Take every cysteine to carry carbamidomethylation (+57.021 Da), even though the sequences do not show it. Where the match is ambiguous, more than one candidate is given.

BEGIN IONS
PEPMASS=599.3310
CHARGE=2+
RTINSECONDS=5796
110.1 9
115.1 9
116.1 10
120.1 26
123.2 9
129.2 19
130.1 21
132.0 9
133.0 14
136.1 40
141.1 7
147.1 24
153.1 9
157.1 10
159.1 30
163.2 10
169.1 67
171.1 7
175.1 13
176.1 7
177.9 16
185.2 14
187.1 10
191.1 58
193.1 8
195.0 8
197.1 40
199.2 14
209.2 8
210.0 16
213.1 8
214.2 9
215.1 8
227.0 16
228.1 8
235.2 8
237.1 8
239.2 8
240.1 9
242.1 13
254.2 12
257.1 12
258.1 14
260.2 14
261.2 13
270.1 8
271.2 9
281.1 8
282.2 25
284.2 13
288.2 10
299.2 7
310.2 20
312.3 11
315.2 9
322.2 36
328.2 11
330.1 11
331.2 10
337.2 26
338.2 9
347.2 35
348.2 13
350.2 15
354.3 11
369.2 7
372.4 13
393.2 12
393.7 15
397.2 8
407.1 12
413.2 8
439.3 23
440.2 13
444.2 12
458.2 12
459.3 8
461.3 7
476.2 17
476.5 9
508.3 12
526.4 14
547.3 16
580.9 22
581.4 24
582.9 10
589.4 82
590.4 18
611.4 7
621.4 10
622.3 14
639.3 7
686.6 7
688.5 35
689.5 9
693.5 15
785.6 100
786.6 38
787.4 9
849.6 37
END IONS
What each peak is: 147.1 -> y1, 260.2 -> y2, 347.2 -> y3, 476.2 -> y4, 589.4 -> y5, 688.5 -> y6, 785.6 -> y7, 169.1 -> b2, 282.2 -> b3, 413.2 -> b4, 129.2 -> y1-H2O, 130.1 -> y1-NH3, 141.1 -> a2, 254.2 -> a3, 689.5 -> y6 iso1, 786.6 -> y7 iso1
Possible identities:
* (pyro)-QGLMPVLESLK (confidence 99%)
PTMs: cyclisation to pyroglutamate on the N-terminus; Chemical formula: C54H92N12O16S; Monoisotopic mass: 1196.6475 Da; Precursor error: -0.0 ppm; Explained intensity: 31%; Observed mass: 1196.647 Da; Stretches of unproven order: Q1-G2

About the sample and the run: Protein digestion was performed with trypsin. MS2 fragmentation method: HCD. Fragment tolerance: 0.5 m/z.